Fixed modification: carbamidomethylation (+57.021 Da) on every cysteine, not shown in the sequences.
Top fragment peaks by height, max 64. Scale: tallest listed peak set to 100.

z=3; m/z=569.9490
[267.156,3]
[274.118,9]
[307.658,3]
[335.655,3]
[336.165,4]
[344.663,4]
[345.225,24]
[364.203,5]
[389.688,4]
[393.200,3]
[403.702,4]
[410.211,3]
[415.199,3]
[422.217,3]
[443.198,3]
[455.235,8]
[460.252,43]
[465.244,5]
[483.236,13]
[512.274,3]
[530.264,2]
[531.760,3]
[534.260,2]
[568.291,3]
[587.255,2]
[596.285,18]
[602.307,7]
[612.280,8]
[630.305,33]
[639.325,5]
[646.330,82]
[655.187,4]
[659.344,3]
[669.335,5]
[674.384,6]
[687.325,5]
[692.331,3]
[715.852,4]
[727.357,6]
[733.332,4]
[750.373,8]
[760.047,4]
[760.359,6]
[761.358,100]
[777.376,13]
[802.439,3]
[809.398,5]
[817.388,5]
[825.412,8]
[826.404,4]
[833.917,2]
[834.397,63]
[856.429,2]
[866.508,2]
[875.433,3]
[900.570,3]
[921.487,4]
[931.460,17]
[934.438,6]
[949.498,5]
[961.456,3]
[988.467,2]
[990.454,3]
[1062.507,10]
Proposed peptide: THPFFFGLDWDGLR
Chance of being right: 99%
Alternatives: none
Formula: C83H110N20O20; Calculated mass: 1706.8205 Da; Error: +2.7 ppm; Matched intensity: 69%; Protein: Myotonin-protein kinase (DMPK, Q09013); Residues: 335-348
Marked peaks:
b3+: 336.165
y3+: 345.225
internal LDW: 415.199
y4+: 460.252
b8-H2O++: 465.244
b4+: 483.236
b9++: 531.760
internal PFFFG: 596.285
a5+: 602.307
b5+: 630.305
y5+: 646.330
y6+: 761.358
b6+: 777.376
b7+: 834.397
y7-H2O+: 856.429
y8+: 931.460
b9+: 1062.507

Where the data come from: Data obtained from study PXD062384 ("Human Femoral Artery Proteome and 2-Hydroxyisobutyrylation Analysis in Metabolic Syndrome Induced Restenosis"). Sample origin: Homo sapiens. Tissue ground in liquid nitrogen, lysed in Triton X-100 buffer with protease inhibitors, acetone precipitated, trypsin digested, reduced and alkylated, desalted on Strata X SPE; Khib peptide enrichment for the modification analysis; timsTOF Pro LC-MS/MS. Peptides were generated by digestion with trypsin. Instrument: timsTOF Pro. Multiply charged fragments may be listed at their singly charged m/z, since the data were charge-deconvoluted.